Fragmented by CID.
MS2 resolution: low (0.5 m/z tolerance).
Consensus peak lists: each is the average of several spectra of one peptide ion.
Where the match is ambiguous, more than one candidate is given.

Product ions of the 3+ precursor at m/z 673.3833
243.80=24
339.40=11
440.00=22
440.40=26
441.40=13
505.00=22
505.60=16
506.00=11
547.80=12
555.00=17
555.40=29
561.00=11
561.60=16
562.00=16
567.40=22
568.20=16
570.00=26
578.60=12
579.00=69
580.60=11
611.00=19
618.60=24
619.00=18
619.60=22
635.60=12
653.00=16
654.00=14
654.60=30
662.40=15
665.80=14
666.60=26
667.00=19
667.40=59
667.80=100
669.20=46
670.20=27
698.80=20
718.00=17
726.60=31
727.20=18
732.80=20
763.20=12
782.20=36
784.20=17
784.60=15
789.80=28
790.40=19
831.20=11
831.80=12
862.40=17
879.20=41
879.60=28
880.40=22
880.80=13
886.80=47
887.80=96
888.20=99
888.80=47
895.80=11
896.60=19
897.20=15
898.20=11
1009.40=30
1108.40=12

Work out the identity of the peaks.
y4 440.00 | y9^2+ or b9^2+ 505.00 | y5 555.00 | b10^2+ 561.60 | y10^2+ 579.00 | b11^2+ 619.00 | prec-18^3+ 667.40 | y6 669.20 | y13^2+ 726.60 | b7 763.20 | y7 782.20 | b14^2+ 789.80 | y15^2+ 831.80 | b8 862.40 | b16^2+ 888.20 | y9 or b9 1009.40

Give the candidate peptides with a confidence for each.
DLKPIPVVM[+15.9949]LNLNDPVPK 0.99

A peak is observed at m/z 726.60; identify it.
m/z 726.60 represents y13^2+, namely the last 13 residues (PVVMLNLNDPVPK), charge 2+.

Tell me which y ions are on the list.
y4, y5, y6, y7, y10, y13 and y15.

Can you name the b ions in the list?
b7, b8, b10, b11, b14 and b16.